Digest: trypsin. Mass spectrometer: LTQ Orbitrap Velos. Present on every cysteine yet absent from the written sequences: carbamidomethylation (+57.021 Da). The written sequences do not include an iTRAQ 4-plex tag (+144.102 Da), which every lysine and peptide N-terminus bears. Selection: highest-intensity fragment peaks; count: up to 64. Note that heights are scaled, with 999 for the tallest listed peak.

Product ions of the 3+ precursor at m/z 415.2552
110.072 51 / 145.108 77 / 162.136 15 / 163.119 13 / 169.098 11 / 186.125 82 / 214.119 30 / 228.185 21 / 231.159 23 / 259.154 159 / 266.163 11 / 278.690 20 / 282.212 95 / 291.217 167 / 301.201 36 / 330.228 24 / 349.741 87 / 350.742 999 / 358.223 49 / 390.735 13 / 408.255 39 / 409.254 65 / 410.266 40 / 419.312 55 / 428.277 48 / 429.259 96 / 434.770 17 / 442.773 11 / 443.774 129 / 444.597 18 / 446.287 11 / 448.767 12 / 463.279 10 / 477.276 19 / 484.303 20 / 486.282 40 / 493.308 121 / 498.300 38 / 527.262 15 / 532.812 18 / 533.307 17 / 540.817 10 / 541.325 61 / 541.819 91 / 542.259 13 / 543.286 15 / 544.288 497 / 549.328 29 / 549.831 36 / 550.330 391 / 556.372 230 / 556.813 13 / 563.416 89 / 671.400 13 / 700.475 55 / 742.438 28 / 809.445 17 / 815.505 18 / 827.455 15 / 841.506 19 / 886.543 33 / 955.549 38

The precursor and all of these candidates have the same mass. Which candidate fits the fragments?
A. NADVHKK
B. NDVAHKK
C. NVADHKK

NVADHKK (C). Ion types: b and y; matched: 9 for A, 9 for B and 15 for C.

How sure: very high
Assignments:
350.742	y3^2
544.288	b4
291.217	y1
259.154	b1
443.774	y5^2
493.308	y6^2
429.259	b3
282.212	y2^2
563.416	y2
145.108	cleaved tag
409.254	p-H2O^3
700.475	y3
110.072	immonium H
358.223	b2
410.266	internal-HK
408.255	y4^2
886.543	y5
330.228	a2
231.159	a1
484.303	y6-H2O^2
477.276	b6^2
815.505	y4
434.770	y5-H2O^2
527.262	b4-NH3